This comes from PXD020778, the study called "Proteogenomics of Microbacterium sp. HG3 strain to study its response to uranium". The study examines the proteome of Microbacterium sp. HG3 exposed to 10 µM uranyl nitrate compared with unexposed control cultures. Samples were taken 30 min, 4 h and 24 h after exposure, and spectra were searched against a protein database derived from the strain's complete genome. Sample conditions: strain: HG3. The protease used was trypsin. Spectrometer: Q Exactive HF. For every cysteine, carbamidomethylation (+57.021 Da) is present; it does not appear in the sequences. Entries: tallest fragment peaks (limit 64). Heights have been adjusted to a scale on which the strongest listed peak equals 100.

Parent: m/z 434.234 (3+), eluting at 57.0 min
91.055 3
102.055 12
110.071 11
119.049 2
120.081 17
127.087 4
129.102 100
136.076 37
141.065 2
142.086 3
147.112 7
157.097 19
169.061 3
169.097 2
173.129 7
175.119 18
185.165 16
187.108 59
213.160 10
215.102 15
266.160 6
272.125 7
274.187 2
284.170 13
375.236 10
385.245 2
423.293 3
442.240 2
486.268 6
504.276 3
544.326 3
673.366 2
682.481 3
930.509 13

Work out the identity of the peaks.
147.112 = y1, 284.170 = y2, 544.326 = y4, 673.366 = y5, 930.509 = y8, 157.097 = b2, 272.125 = b3, 266.160 = y2-H2O, 129.102 = a2, 187.108 = int(VD-CO), 215.102 = int(VD), 102.055 = immonium E, 110.071 = immonium H, 120.081 = immonium F

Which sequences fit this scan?
GVDVGSIEFIHK [confident, 99%]